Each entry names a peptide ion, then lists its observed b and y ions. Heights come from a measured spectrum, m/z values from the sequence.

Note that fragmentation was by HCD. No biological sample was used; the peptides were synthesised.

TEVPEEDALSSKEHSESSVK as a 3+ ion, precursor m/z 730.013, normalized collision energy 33
147.1128 6 y1
231.0975 100 b2
246.1812 2 y2
330.1660 9 b3
333.2133 2 y3
420.2453 6 y4
549.2878 2 y5
602.7938 3 y11++
636.3199 6 y6
659.3359 2 y12++
694.8544 4 y13++
752.3679 5 y14++
773.3788 7 y7
816.8892 12 y15++
881.4105 11 y16++
902.4214 7 y8
929.9369 82 y17++
979.4711 12 y18++
1030.5164 3 y9
1117.5483 6 y10
1204.5804 11 y11
1317.6644 3 y12
1388.7015 3 y13

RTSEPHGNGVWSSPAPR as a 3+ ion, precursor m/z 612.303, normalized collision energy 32
175.1190 11 y1
220.6344 3 y4++
272.1717 9 y2
345.1881 3 b3
354.6748 33 b6++
383.1855 21 b7++
440.2070 29 b8++
440.2616 25 y4
468.7177 90 b9++
474.2307 74 b4
518.2520 44 b10++
527.2936 24 y5
571.2834 24 b5
611.2916 8 b11++
614.3256 58 y6
632.8127 7 y12++
654.8076 7 b12++
681.3391 22 y13++
698.3237 4 b13++
708.3423 17 b6
746.8500 3 b14++
765.3638 3 b7
800.4050 100 y7
899.4734 9 y8
936.4282 3 b9
956.4948 18 y9
1035.4966 10 b10
1070.5377 13 y10
1127.5592 31 y11

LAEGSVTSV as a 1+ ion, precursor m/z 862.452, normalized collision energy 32
118.0863 5 y1
185.1284 100 b2
205.1183 51 y2
306.1660 69 y3
314.1711 63 b3
371.1925 62 b4
405.2344 14 y4
458.2245 74 b5
549.2878 9 y6
557.2930 51 b6
658.3406 35 b7
678.3304 25 y7
745.3727 14 b8

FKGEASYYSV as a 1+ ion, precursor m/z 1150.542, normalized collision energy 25
276.1707 6 b2
368.1816 3 y3
462.2347 9 b4
531.2449 2 y4
533.2719 27 b5
618.2770 2 y5
620.3038 28 b6
689.3141 3 y6
783.3672 65 b7
818.3567 2 y7
875.3781 14 y8
946.4305 100 b8
1003.4731 5 y9
1033.4625 41 b9

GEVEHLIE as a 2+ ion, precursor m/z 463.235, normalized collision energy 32
148.0604 100 y1
187.0713 65 b2
261.1445 10 y2
286.1397 5 b3
415.1823 4 b4
511.2875 19 y4
552.2413 49 b5
640.3301 9 y5
665.3253 91 b6
739.3985 20 y6
778.4094 9 b7

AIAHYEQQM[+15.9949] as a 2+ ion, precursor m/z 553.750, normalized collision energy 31
166.0532 100 y1
185.1284 19 b2
256.1656 2 b3
294.1118 17 y2
393.2245 25 b4
407.1981 14 b7++
422.1704 3 y3
471.2274 4 b8++
518.2318 2 y8++
556.2878 21 b5
685.3304 42 b6
714.2763 2 y5
813.3890 50 b7
851.3352 3 y6
922.3723 8 y7
941.4476 31 b8

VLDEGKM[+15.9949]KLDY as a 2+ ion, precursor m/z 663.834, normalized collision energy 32
182.0812 23 y1
213.1598 93 b2
297.1081 54 y2
328.1867 56 b3
410.1922 9 y3
435.7231 12 y7++
457.2293 11 b4
459.2417 14 b8++
500.2444 20 y8++
514.2507 4 b5
515.7837 21 b9++
538.2871 31 y4
557.7579 51 y9++
573.2972 53 b10++
614.2999 73 y10++
642.3457 10 b6
685.3225 22 y5
789.3811 6 b7
813.4175 9 y6
870.4390 47 y7
917.4761 26 b8
999.4816 24 y8
1030.5602 12 b9
1114.5085 100 y9
1227.5925 14 y10

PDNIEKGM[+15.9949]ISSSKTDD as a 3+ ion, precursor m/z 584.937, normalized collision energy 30
134.0448 42 y1
213.0870 100 b2
249.0717 33 y2
327.1299 83 b3
350.1194 26 y3
440.2140 21 b4
451.2078 15 b8++
478.2144 24 y4
500.2186 8 y9++
565.2464 30 y5
569.2566 13 b5
592.7768 27 y11++
652.2784 50 y6
657.2981 46 y12++
702.3454 11 b13++
713.8401 40 y13++
739.3104 97 y7
752.8692 16 b14++
754.3730 14 b7
770.8616 57 y14++
828.3751 91 y15++
852.3945 40 y8
901.4084 12 b8
1056.4514 30 y10

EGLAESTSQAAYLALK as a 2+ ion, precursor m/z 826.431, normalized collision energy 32
147.1128 27 y1
187.0713 88 b2
260.1969 30 y2
300.1554 93 b3
331.2340 52 y3
371.1925 25 b4
444.3181 52 y4
500.2351 11 b5
587.2672 5 b6
607.3813 43 y5
678.4185 40 y6
688.3148 3 b7
749.4556 46 y7
775.3469 1 b8
877.5142 23 y8
903.4054 2 b9
964.5462 55 y9
974.4425 3 b10
1045.4796 3 b11
1065.5939 47 y10
1152.6259 100 y11
1208.5430 2 b12
1281.6685 55 y12
1352.7056 35 y13

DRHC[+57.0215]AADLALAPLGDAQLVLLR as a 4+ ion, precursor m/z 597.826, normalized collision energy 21
175.1190 5 y1
288.2030 8 y2
307.2234 4 y5++
371.2527 4 y6++
398.8610 7 b11+++
401.2871 23 y3
406.7713 3 y7++
413.6667 4 b7++
431.2119 9 b12+++
468.9066 4 b13+++
470.2087 9 b8++
487.9138 2 b14+++
492.7955 4 y9++
500.3555 42 y4
505.7273 40 b9++
526.2560 6 b15+++
549.9351 11 b16+++
562.2693 55 b10++
592.6213 4 b17+++
597.7878 100 b11++
597.8639 96 y11++
613.4396 33 y5
630.3160 5 b18+++
633.3824 6 y12++
646.3142 5 b12++
663.3388 2 b19+++
702.8563 10 b13++
706.3894 6 y20+++
731.3670 5 b14++
741.4981 18 y6
788.8805 29 b15++
824.3990 10 b16++
826.3260 1 b7
888.4283 23 b17++
927.5622 3 y8
944.9703 4 b18++
984.5837 13 y9
994.5046 1 b19++
1010.4473 3 b9
1097.6677 2 y10
1123.5312 2 b10

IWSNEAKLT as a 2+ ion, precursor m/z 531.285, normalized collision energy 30
120.0655 100 y1
233.1496 16 y2
300.1707 19 b2
361.2445 6 y3
387.2027 2 b3
432.2816 4 y4
474.7429 4 y8++
675.3672 5 y6
762.3992 31 y7
829.4203 3 b7
948.4785 10 y8

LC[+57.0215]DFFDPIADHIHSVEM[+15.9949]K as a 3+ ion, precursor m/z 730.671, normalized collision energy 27
147.1128 3 y1
274.1220 31 b2
294.1482 9 y2
389.1489 21 b3
423.1908 4 y3
522.2592 2 y4
536.2173 3 b4
591.7822 6 y10++
609.2913 5 y5
696.8506 95 y12++
746.3502 12 y6
754.3641 39 y13++
798.3127 3 b6
827.8983 45 y14++
901.4326 40 y15++
948.9329 2 b16++
958.9460 100 y16++
996.4931 6 y8
1038.9613 21 y17++
1111.5200 5 y9
1182.5571 8 y10
1392.6940 7 y12

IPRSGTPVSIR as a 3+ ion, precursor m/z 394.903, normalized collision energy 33
175.1190 36 y1
211.1441 2 b2
286.1818 25 y5++
288.2030 6 y2
306.6768 1 b6++
355.2032 2 b7++
367.2452 2 b3
375.2350 89 y3
474.3035 49 y4
486.7829 5 y9++
504.7955 3 b10++
511.2987 10 b5
535.3093 100 y10++
571.3562 45 y5
612.3464 32 b6
729.4254 2 y7
816.4574 6 y8
895.4996 2 b9

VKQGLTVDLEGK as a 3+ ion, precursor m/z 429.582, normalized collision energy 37
147.1128 22 y1
204.1343 100 y2
228.1707 8 b2
333.1768 39 y3
356.2292 5 b3
413.2507 5 b4
446.2609 35 y4
526.3348 7 b5
561.2878 70 y5
627.3824 7 b6
660.3563 18 y6
761.4039 7 y7
841.4778 1 b8
931.5095 1 y9